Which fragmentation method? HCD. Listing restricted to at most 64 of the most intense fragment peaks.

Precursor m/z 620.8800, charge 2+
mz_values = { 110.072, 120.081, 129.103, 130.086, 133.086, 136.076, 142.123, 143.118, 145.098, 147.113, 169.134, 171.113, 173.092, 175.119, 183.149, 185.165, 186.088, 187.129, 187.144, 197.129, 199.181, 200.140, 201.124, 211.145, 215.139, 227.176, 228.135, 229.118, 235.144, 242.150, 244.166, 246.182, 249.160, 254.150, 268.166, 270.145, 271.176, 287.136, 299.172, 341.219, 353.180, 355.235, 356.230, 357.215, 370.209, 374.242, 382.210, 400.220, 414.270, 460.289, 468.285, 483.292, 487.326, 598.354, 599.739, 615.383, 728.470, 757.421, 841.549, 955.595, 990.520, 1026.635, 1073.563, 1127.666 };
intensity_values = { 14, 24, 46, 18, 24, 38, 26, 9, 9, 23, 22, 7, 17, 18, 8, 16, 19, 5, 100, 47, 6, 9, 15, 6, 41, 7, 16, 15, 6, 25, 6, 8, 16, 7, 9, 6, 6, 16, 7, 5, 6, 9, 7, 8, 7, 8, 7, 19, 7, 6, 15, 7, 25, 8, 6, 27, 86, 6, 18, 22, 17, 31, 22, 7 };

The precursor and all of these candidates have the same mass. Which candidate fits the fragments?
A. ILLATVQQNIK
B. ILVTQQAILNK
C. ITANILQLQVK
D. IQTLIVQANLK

C fits best. For the b and y ions, the match counts are 4 for A, 5 for B, 12 for C and 4 for D.

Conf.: 0.90
Explained peaks: a2 = 187.144, y6 = 728.470, b2-18 = 197.129, y1-18 = 129.103, b2 = 215.139, y9 = 1026.635, y5 = 615.383, y4 = 487.326, internal-LQ = 242.150, y1 = 147.113, y8 = 955.595, b4 = 400.220, internal-AN = 186.088, y1-17 = 130.086, y7 = 841.549, internal-TA = 173.092, internal-TAN = 287.136, internal-NI = 228.135, b3-18 = 268.166, internal-TA-28 = 145.098, internal-ILQ = 355.235, internal-NI-28 = 200.140, y5-17 = 598.354, y2 = 246.182, y3-17 = 357.215, y3 = 374.242, internal-LQLQ = 483.292, internal-IL = 227.176, internal-QLQ = 370.209, y3-18 = 356.230, internal-ANI = 299.172, b4-18 = 382.210, y10 = 1127.666, internal-IL-28 = 199.181, internal-NIL = 341.219